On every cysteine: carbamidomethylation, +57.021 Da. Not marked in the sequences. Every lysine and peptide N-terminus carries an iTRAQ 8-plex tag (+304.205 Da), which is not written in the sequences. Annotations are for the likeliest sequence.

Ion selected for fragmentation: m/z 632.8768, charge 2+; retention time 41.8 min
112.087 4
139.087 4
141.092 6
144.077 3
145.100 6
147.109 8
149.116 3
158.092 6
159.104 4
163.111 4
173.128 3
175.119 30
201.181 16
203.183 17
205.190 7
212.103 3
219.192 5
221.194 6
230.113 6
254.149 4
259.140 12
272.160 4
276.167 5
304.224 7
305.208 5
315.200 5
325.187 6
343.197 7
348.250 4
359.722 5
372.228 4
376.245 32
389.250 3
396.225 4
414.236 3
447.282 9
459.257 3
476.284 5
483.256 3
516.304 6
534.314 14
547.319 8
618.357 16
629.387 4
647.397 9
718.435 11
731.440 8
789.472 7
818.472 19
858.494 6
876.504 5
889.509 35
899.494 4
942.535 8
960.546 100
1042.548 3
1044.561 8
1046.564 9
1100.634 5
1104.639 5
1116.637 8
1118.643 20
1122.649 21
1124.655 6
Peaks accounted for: {"y1 +R": 175.119, "y2 +T": 276.167, "y3 +L": 389.250, "y4 +S": 476.284, "y5 +A": 547.319, "y6 +A": 618.357, "y7 +I": 731.440, "y8 +S": 818.472, "y9 +A": 889.509, "b1 +A": 376.245, "b2 +A": 447.282, "b3 +S": 534.314, "b4 +I": 647.397, "b5 +A": 718.435, "b6 +A": 789.472, "b7 +S": 876.504, "y1-NH3": 158.092, "y2-NH3": 259.140, "y3-NH3": 372.228, "y4-NH3": 459.257, "b3-H2O": 516.304, "b4-H2O": 629.387, "b7-H2O": 858.494, "a1": 348.250, "internal AAS-H2O": 212.103, "internal AAS": 230.113, "internal ASI-H2O": 254.149, "internal ASI": 272.160, "internal ASIA": 343.197, "immonium R-NH3": 112.087}
Rank 1: AASIAASLTR 99%
Modified residues: only the fixed ones; Formula: C47[13C]7H97N16[15N]O17; Calculated monoisotopic mass: 1263.7454 Da; Matched intensity: 47%; Backbone bonds with an ion: 9 of 9; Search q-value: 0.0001

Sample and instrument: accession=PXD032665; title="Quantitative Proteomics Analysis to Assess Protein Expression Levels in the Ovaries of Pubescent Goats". This sample is of Capra hircus origin. The sample: strain: Anhui white goat; material: ovary; itraq mix: prepubertal and pubertal ovaries. Proteolysis was carried out with trypsin. The mass spectrometer used for acquisition was Q Exactive HF.